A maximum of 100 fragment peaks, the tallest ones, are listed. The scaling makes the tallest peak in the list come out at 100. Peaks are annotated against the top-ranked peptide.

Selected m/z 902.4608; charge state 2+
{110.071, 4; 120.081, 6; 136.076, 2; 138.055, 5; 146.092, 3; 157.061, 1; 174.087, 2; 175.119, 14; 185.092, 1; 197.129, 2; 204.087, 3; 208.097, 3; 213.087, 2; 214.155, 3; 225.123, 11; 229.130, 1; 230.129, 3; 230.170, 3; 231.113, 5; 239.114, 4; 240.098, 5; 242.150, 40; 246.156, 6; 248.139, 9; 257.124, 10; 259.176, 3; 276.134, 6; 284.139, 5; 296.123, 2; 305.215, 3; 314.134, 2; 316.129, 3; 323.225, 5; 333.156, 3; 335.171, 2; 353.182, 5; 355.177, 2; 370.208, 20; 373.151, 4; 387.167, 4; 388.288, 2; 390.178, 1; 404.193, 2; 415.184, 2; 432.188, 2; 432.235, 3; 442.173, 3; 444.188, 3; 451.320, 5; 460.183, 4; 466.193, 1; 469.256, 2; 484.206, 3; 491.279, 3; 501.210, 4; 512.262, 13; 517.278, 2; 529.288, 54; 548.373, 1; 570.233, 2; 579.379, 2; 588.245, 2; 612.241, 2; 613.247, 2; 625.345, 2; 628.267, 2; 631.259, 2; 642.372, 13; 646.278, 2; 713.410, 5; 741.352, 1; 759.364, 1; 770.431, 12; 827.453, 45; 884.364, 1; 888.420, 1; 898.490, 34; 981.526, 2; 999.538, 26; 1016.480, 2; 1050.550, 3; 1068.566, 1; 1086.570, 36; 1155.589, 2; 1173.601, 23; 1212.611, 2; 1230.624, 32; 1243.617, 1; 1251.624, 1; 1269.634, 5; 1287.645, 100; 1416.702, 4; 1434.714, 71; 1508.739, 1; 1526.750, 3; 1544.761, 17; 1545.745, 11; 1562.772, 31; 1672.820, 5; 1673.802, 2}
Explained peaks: 175.12 [y1 +R], 246.16 [y2 +A], 432.24 [y3 +W], 529.29 [y4 +P], 642.37 [y5 +L], 713.41 [y6 +A], 770.43 [y7 +G], 827.45 [y8 +G], 898.49 [y9 +A], 999.54 [y10 +T], 1086.57 [y11 +S], 1173.60 [y12 +S], 1230.62 [y13 +G], 1287.65 [y14 +G], 1434.71 [y15 +F], 1562.77 [y16 +Q], 242.15 [b2 +LQ], 370.21 [b3 +Q], 517.28 [b4 +F], 229.13 [y2-NH3], 512.26 [y4-NH3], 625.35 [y5-NH3], 981.53 [y10-H2O], 1068.57 [y11-H2O], 1155.59 [y12-H2O], 1212.61 [y13-H2O], 1269.63 [y14-H2O], 1416.70 [y15-H2O], 1544.76 [y16-H2O], 1545.75 [y16-NH3], 1672.82 [y17-H2O], 1673.80 [y17-NH3], 225.12 [b2-NH3], 353.18 [b3-NH3], 888.42 [b9-H2O], 1016.48 [b11-H2O], 214.16 [a2], 248.14 [int QF-CO], 257.12 [int QQ], 276.13 [int QF], 284.14 [int PW], 333.16 [int QFG], 355.18 [int PWA], 390.18 [int QFGG], 404.19 [int QQF], 120.08 [imm F]
Peptide matches:
1. LQQFGGSSTAGGALPWAR [99%]
Mods: none; Chemical formula: C80H122N24O24; Share of listed intensity explained: 83%; Bond coverage: 16 of 17; Protein: SH3 and multiple ankyrin repeat domains protein 1 (Shank1, Q9WV48); Position in protein: 1884-1901; Order not fixed by the main ion series: L1-Q2

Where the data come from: The sample was sourced from Rattus norvegicus. The sample: material: hippocampus; time: young adult (8 weeks old at start); tmt mix: ethanol gavage and water gavage rats; fraction: 1. The protease here was trypsin. Spectra from Q Exactive HF.